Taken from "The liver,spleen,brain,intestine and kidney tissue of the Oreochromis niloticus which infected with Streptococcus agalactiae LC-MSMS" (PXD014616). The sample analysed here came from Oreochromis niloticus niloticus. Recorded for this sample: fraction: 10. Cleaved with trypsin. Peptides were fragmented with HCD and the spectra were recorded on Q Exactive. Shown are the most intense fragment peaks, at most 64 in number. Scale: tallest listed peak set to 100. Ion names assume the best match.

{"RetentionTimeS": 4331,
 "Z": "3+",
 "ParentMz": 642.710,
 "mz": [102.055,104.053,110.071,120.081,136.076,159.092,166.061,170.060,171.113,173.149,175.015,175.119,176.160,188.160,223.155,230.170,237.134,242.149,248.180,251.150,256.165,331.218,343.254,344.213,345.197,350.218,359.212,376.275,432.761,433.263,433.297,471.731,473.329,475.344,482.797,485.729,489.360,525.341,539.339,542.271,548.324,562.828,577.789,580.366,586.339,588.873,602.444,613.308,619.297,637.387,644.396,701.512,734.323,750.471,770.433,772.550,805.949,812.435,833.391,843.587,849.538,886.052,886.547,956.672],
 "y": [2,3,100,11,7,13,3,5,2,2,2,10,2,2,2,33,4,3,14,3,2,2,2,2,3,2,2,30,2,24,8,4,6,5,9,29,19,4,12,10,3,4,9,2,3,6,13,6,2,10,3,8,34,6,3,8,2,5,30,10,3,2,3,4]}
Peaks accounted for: 110.071 immonium H, 734.323 b4, 230.170 tag ion, 833.391 b5, 376.275 y1, 485.729 b6++, 489.360 y2, 602.444 y3, 843.587 y6, 542.271 b7++, 577.789 b8++, 701.512 y4, 772.550 y5, 613.308 b9++, 237.134 internal VH, 956.672 y7, 104.053 immonium M, 242.149 internal AAV, 251.150 internal HL, 102.055 immonium E, 223.155 internal HL-CO, 359.212 b1, 331.218 a1, 256.165 internal LAA, 171.113 internal AV, 619.297 b3, 350.218 internal VHL
Match: [TMT6plex]-EMEDVHLAAVILK[TMT6plex] [near certain, 99%]
Mods: a TMT 6/10/11-plex tag on the N-terminus and a TMT 6/10/11-plex tag on K13
Elemental formula: C81[13C]8H150N18[15N]2O24S
Theoretical neutral mass: 1925.1062 Da
Bonds covered: 11 of 12
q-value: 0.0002
Protein: Rho GTPase-activating protein 1 (arhgap1, I3J733)
Order taken from the database: M2-E3